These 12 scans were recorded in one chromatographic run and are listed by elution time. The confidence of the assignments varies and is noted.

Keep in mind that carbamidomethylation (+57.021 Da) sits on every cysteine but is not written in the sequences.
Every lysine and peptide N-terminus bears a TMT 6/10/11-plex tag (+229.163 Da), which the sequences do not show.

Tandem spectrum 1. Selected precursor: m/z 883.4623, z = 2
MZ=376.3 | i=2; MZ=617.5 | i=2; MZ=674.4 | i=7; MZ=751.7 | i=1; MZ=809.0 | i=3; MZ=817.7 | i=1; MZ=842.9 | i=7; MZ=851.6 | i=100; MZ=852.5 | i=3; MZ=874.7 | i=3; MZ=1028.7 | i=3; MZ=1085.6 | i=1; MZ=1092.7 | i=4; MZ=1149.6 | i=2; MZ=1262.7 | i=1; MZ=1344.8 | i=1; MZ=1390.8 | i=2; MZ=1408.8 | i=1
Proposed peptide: QNSDM[Oxidation]QAELQK - fairly confident
Error: +1.0 ppm
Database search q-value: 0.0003
Order taken from the database: N2-D4, M5-Q6, A7-E8
Annotated peaks: 674.4 b4; 1092.7 y7; 874.7 precursor-H2O++; 617.5 y3; 376.3 y1; 1149.6 b8; 817.7 y5; 1408.8 y10; 1262.7 b9

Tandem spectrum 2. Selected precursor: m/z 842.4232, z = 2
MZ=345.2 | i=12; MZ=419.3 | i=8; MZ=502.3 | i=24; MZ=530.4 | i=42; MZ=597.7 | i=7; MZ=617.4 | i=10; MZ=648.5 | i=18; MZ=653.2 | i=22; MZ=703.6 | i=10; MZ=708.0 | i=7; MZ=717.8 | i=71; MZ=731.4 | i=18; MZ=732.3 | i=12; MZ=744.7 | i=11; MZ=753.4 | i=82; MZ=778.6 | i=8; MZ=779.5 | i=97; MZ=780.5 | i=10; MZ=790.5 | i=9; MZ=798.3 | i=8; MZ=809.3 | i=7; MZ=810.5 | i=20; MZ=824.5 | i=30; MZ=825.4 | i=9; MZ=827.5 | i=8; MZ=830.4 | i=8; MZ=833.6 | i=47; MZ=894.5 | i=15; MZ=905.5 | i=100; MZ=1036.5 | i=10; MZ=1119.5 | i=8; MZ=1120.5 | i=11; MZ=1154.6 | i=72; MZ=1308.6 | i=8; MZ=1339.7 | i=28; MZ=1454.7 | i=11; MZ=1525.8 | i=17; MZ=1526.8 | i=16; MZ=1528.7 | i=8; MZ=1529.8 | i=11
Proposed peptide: DGQPYDMGGSAK - confident
Error: -1.3 ppm
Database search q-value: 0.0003
Order taken from the database: G2-Q3, P4-Y5, G8-A11
Annotated peaks: 905.5 b6; 779.5 y6; 1154.6 y9; 833.6 precursor-H2O++; 530.4 b3; 1339.7 y11; 502.3 a3; 648.5 y5; 894.5 y7; 345.2 b1; 780.5 y6 isotope; 1036.5 b7; 790.5 b5; 1308.6 b11

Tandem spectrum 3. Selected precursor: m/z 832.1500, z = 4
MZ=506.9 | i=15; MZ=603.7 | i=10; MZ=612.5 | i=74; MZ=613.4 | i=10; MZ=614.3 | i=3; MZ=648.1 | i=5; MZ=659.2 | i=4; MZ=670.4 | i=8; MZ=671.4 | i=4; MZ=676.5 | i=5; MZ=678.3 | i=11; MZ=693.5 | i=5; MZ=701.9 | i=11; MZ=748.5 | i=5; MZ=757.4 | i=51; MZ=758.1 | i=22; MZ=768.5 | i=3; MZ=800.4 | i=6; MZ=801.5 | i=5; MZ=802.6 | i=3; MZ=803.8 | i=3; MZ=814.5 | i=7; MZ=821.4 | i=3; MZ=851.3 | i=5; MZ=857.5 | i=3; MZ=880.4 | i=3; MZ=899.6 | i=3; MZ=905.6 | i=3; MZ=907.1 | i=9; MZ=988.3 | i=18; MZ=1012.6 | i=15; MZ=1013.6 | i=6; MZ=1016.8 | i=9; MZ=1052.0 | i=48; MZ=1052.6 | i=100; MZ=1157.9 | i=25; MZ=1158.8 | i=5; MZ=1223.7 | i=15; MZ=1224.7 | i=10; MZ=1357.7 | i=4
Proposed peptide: EEPAEAEEDRQPGPPLGAPNPSASGPPEDR - fairly confident
Error: +0.3 ppm
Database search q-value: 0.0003
Order taken from the database: E1-R10, P12-L16, P19-N20, P21-A23, P26-R30
Annotated peaks: 612.5 y12++; 757.4 y7; 1052.0 b18++; 1157.9 b20++; 988.3 b16++; 506.9 y10++; 1223.7 y12; 1012.6 y10; 613.4 y5; 1224.7 y12 isotope; 1016.8 b17++; 907.1 y19++; 670.4 y6; 1013.6 y10 isotope; 676.5 y14++; 693.5 b10++; 648.1 y13++; 671.4 y6 isotope; 614.3 y5 isotope

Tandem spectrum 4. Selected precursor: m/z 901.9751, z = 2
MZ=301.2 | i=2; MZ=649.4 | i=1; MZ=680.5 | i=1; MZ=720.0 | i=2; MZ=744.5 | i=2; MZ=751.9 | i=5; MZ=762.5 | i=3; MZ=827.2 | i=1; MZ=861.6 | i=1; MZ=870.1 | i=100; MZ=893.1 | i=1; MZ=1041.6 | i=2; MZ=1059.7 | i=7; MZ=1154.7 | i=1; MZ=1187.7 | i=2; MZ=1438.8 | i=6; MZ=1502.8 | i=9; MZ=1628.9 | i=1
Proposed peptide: APAM[Oxidation]QPAEIQFAQR - fairly confident
Error: +0.5 ppm
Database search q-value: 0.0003
Order taken from the database: P2-Q5, P6-E8, Q10-Q13
Annotated peaks: 1502.8 y13; 1059.7 y9; 751.9 y13++; 762.5 y6; 301.2 b1; 1154.7 b9; 1628.9 b13; 649.4 y5

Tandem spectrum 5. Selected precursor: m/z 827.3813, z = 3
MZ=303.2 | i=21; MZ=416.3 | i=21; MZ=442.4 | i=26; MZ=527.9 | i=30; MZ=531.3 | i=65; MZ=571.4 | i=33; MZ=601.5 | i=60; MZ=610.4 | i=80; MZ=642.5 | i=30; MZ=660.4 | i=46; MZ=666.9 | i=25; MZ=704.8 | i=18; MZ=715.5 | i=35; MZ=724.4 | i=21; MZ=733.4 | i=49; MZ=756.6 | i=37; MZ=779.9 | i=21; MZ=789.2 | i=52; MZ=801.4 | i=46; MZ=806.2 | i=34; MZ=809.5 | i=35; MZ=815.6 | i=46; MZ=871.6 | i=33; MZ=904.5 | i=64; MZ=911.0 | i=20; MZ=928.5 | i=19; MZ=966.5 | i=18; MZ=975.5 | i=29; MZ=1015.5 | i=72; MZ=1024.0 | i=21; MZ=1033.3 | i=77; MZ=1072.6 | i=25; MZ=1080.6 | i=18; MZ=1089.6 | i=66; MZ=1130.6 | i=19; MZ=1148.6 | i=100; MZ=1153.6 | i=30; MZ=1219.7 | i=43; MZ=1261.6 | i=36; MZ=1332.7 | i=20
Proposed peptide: VLEANDGSGM[Oxidation]LDEDEEDLQR - confident
Error: -0.1 ppm
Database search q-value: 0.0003
Order taken from the database: V1-L2, D12-E13, D14-E15
Annotated peaks: 1148.6 y9; 610.4 b10++; 1033.3 b17++ or y8; 1015.5 b8; 1089.6 b18++; 531.3 y4; 904.5 y7; 601.5 b10-H2O++; 789.2 b13++; 733.4 y12++; 660.4 y5; 1219.7 b10; 756.6 b5; 1261.6 y10; 715.5 b12-H2O++; 571.4 b3; 871.6 b6; 1153.6 b19++; 642.5 b4; 975.5 b16++; 442.4 b2; 666.9 b11++; 1072.6 b9; 1024.0 b17-H2O++; 724.4 b12++ or y12-H2O++; 303.2 y2; 779.9 b13-H2O++; 416.3 y3; 1332.7 b11; 911.0 b15++ or y16-H2O++; 928.5 b7; 1130.6 y9-H2O; 1080.6 b18-H2O++; 704.8 y11++; 966.5 b16-H2O++

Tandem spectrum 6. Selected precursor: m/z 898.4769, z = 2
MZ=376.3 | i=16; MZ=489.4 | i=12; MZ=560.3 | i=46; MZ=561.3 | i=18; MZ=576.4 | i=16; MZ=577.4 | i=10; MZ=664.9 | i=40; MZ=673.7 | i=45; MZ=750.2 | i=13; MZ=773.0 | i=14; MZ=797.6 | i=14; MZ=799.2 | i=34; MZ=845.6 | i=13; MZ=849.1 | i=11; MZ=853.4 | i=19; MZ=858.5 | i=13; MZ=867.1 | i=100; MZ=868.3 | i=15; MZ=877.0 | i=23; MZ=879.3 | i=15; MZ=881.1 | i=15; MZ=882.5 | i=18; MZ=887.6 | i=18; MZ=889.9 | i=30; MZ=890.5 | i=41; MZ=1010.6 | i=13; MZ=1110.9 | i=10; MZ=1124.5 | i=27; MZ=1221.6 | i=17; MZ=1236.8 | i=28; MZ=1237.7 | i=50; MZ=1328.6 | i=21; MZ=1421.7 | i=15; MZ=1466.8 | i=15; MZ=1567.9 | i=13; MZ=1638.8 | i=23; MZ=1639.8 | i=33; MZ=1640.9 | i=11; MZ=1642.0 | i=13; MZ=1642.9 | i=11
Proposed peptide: TNDINCCLSIK - confident
Error: +1.0 ppm
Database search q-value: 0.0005
Order taken from the database: T1-D3, I4-L8
Annotated peaks: 560.3 b3; 1236.8 y8; 561.3 b3 isotope; 376.3 y1; 576.4 y3; 489.4 y2

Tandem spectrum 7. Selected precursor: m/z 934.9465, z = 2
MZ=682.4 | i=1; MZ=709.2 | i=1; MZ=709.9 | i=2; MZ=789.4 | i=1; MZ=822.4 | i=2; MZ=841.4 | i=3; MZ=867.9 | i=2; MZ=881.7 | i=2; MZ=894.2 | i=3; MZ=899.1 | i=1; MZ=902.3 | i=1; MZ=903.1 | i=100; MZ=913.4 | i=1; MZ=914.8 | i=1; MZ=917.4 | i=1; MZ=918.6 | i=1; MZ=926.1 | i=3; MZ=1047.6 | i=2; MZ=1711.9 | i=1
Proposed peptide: SGGGGLMEEMNAM[Oxidation]LAR - tentative; alternatively SGGGGLMEEM[Oxidation]NAMLAR - doubtful
Annotated peaks for the leading candidate: 926.1 precursor-H2O++; 1047.6 b9; 822.4 y7; 918.6 b8; 789.4 b7

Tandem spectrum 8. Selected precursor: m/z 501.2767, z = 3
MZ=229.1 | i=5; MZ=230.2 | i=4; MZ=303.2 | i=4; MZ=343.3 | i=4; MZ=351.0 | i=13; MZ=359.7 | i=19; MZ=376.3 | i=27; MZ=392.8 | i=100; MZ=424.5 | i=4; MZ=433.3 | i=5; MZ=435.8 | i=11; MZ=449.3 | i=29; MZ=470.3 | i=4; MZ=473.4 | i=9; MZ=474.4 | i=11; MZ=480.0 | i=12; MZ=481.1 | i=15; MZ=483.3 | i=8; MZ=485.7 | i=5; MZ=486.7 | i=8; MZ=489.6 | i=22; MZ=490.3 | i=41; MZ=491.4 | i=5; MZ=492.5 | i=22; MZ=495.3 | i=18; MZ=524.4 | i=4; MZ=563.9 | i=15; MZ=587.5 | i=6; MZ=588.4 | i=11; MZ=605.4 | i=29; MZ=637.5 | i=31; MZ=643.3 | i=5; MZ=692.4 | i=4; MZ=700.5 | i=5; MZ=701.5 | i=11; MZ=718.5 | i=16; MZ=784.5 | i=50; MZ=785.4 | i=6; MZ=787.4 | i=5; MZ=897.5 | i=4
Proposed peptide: MYLM[Oxidation]LDNK - confident
Error: -0.2 ppm
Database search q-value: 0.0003
Order taken from the database: M1-Y2
Annotated peaks: 392.8 b4++; 784.5 b4; 490.3 y2; 637.5 b3; 449.3 b5++; 605.4 y3; 376.3 y1; 359.7 y4++; 495.3 precursor-H2O+++; 718.5 y4; 563.9 b7++; 481.1 y6-H2O++; 701.5 y4-NH3; 588.4 y3-NH3; 473.4 y2-NH3; 785.4 b4 isotope; 433.3 y5++; 491.4 y2 isotope; 700.5 y4-H2O; 303.2 y3++; 524.4 b2; 897.5 b5

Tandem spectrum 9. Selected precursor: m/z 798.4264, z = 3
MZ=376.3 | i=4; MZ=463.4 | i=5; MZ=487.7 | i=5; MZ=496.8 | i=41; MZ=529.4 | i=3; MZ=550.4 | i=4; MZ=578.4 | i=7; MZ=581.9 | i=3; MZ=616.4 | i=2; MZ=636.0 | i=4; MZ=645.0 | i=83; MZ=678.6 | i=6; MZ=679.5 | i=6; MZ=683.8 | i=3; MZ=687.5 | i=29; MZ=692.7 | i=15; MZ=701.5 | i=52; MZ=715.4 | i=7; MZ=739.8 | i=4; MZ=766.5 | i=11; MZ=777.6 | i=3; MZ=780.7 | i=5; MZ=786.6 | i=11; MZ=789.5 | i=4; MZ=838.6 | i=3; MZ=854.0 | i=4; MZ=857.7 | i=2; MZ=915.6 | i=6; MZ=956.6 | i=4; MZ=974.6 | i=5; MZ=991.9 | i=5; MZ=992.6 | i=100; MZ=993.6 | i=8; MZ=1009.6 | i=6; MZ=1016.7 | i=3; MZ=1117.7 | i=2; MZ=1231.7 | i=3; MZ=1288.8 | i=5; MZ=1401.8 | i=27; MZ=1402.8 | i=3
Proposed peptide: VSLSAPMTTNGLPESTDSK - confident
Error: +0.5 ppm
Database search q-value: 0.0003
Order taken from the database: V1-L3, S4-A5, P6-M7, P13-E14, S15-T16
Annotated peaks: 992.6 y7; 645.0 b11++; 701.5 b12++; 496.8 y7++; 687.5 b5; 1401.8 b12; 692.7 b12-H2O++; 766.5 y5; 993.6 y7 isotope; 578.4 y3; 915.6 b7; 1009.6 b18++; 463.4 y2; 974.6 y7-H2O; 1288.8 b11; 550.4 b9-H2O++; 636.0 b11-H2O++; 854.0 y14++; 376.3 y1; 1016.7 b8; 1231.7 b10; 1402.8 b12 isotope; 529.4 b3; 581.9 y9++; 1117.7 b9

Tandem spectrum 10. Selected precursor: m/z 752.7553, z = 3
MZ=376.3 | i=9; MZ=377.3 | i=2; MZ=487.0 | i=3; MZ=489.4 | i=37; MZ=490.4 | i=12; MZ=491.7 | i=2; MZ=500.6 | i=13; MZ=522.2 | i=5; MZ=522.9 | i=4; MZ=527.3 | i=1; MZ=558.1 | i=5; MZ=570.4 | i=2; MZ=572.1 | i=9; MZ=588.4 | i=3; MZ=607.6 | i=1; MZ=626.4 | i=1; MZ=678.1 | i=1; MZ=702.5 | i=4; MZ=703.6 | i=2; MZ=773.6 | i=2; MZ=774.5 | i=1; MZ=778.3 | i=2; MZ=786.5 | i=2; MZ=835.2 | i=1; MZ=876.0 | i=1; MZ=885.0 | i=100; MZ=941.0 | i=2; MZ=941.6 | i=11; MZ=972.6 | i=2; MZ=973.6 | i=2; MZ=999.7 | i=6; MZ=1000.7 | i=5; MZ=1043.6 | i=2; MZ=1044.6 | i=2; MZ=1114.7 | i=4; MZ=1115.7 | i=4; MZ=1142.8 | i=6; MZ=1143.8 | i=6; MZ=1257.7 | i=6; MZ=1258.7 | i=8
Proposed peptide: VLQSEGEAVDPEANVIK - confident
Error: +1.2 ppm
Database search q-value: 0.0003
Order taken from the database: V1-E5, G6-E7, P11-E12
Annotated peaks: 489.4 y2; 500.6 y7++; 490.4 y2 isotope; 376.3 y1; 572.1 b9++; 1142.8 b9; 999.7 y7; 1257.7 b10; 558.1 y8++; 702.5 y4; 1114.7 y8; 588.4 y3; 703.6 y4 isotope; 972.6 b7; 1043.6 b8; 786.5 b5; 1044.6 b8 isotope; 773.6 y5; 377.3 y1 isotope

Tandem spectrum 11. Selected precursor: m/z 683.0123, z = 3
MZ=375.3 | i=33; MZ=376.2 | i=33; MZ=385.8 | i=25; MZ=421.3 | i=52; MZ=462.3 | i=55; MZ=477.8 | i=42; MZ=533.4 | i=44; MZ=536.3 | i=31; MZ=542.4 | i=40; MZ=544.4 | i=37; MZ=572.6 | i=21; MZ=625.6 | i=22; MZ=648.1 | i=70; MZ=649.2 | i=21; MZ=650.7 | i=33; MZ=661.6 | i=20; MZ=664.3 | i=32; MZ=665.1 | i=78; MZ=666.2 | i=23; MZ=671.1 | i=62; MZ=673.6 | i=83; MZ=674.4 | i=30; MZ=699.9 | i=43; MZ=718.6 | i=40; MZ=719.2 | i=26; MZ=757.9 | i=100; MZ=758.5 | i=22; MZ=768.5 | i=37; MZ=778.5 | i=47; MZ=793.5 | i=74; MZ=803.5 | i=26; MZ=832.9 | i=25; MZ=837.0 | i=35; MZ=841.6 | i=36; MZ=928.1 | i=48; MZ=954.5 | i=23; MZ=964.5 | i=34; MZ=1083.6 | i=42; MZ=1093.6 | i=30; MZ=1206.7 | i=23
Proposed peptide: NSQNPALEWNMASSIR - confident
Error: -0.2 ppm
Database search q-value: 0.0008
Order taken from the database: N1-P5, S14-R16
Annotated peaks: 757.9 b11++; 793.5 b12++; 462.3 y4; 928.1 b15-H2O++; 778.5 y7; 533.4 y5; 1083.6 b8; 542.4 b8++; 841.6 b6; 837.0 b13++; 964.5 y8; 375.3 y3; 664.3 y6; 1093.6 y9; 385.8 b5++; 1206.7 y10; 954.5 b7

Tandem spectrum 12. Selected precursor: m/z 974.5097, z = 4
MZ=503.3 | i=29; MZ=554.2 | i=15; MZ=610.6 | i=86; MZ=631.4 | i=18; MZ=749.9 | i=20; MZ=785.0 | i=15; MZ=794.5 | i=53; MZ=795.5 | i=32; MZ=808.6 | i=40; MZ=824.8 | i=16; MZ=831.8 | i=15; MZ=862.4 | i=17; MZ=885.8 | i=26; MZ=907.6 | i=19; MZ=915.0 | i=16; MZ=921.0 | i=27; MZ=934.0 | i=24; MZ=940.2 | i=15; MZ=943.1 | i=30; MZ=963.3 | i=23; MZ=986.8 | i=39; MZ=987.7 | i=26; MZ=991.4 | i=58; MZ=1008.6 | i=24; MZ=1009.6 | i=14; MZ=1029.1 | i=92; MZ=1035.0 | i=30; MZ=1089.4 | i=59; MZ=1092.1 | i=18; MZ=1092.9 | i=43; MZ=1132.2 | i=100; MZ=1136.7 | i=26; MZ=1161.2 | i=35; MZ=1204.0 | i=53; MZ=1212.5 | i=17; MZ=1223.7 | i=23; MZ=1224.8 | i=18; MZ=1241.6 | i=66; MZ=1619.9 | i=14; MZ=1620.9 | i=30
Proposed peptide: HRPEPLFIPPPPSYNPNPAASYSGATLYQSQLR - fairly confident
Error: +1.1 ppm
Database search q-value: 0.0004
Order taken from the database: H1-F7, P11-N15, N17-Y22, G24-A25, S30-R33
Annotated peaks: 610.6 b8++; 1241.6 y23++; 794.5 y6; 986.8 b15++; 795.5 y6 isotope; 1035.0 b16++; 503.3 y4; 1136.7 y10; 1008.6 y8; 1223.7 y11; 907.6 y7; 631.4 y5; 1224.8 y11 isotope; 1092.1 b17++ or y20-H2O++; 554.2 b7++; 1009.6 y8 isotope

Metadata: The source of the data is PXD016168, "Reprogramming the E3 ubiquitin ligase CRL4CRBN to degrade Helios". Sample from Homo sapiens. Protease for the digest: trypsin. Setup: Orbitrap Fusion Lumos, CID. Fragment masses are of low resolution, good to about 0.5 m/z.